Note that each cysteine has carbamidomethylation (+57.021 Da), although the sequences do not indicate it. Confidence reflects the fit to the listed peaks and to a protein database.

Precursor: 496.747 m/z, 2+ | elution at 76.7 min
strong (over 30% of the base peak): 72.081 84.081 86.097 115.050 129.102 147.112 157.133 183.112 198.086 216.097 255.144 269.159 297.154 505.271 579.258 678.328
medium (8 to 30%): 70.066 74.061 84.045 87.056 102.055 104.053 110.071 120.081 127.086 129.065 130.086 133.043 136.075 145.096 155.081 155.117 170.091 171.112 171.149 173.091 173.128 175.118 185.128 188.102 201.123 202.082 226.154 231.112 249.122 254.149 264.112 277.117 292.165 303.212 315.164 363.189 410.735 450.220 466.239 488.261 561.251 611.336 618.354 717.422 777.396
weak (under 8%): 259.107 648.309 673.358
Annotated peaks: 72.081 is V immonium, 74.061 is T immonium, 84.045 is E-H2O immonium, 84.081 is K-NH3 immonium, 87.056 is a_1, 102.055 is E immonium, 115.050 is b_1, 129.102 is y_1-H2O, 130.086 is y_1-NH3, 147.112 is y_1, 188.102 is a_2, 198.086 is b_2-H2O, 216.097 is b_2, 297.154 is b_3-H2O, 315.164 is b_3, 363.189 is y_3, 450.220 is y_4, 561.251 is y_5-H2O, 579.258 is y_5, 678.328 is y_6, 777.396 is y_7
Interpretation: [Carbamyl]-ATVVESSEK
Confidence in the match: 99%
Formula: C40H69N11O18
Theoretical neutral mass: 991.4822 Da
Backbone bonds with an ion: 7 of 8
Protein: 14-3-3 protein gamma (YWHAG, P61981)
Position in protein: 144-152
Taxon: Homo sapiens
Stretches of unproven order: S7-E8

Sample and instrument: Species of origin: Homo sapiens. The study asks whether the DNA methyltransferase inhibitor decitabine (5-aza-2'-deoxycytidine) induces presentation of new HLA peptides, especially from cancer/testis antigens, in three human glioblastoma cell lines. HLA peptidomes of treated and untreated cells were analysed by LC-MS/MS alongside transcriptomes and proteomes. Experimental condition: material: glioblastoma cell line cells. The experiment used HCD for fragmentation.